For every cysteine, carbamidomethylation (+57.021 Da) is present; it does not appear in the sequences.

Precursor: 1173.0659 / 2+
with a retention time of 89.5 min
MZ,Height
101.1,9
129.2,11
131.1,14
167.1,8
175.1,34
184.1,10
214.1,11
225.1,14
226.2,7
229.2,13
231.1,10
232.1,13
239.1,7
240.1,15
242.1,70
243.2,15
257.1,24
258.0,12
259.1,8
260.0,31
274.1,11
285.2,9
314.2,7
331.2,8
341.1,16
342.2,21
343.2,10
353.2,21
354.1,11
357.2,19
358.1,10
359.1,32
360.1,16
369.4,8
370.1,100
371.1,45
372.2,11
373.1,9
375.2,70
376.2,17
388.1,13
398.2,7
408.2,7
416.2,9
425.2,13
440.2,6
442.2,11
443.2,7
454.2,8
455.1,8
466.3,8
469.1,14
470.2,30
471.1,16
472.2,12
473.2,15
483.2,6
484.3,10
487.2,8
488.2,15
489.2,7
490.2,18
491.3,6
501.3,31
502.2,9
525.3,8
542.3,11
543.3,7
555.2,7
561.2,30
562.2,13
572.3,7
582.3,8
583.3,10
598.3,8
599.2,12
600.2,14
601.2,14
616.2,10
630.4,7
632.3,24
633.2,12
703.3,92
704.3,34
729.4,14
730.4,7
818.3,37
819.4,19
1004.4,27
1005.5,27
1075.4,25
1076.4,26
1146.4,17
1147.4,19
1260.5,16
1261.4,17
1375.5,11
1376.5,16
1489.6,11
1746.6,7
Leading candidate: LQQMVEQLDNAAWDAAADTVR [almost certain]
Mods: none; Chemical formula: C99H157N29O35S; Monoisotopic mass: 2344.1118 Da; Intensity explained: 54%; Cleavages seen: 18 of 20; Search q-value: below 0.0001; Measured neutral mass: 2344.117 Da; Stretches of unproven order: L1-Q2, Q7-L8
Explained peaks: 175.1 -> y1; 274.1 -> y2; 375.2 -> y3; 490.2 -> y4; 561.2 -> y5; 632.3 -> y6; 703.3 -> y7; 818.3 -> y8; 1004.4 -> y9; 1075.4 -> y10; 1146.4 -> y11; 1260.5 -> y12; 1375.5 -> y13; 242.1 -> b2; 370.1 -> b3; 501.3 -> b4; 600.2 -> b5; 729.4 -> b6; 257.1 -> y2-17; 357.2 -> y3-18; 225.1 -> b2-17; 353.2 -> b3-17; 483.2 -> b4-18; 484.3 -> b4-17; 582.3 -> b5-18; 583.3 -> b5-17; 214.1 -> a2; 342.2 -> a3; 473.2 -> a4; 572.3 -> a5; 376.2 -> y3 13C; 491.3 -> y4 13C; 502.2 -> b4 13C; 562.2 -> y5 13C; 633.2 -> y6 13C; 704.3 -> y7 13C; 730.4 -> b6 13C; 819.4 -> y8 13C

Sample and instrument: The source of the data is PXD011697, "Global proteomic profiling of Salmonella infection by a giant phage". Biological source: Salmonella phage SPN3US. Experimental condition: material: cells; medium: M9CA medium with glucose. Protease used: trypsin. These spectra were measured on Orbitrap Fusion Lumos. The fragment scans are low resolution (about ±0.5 m/z).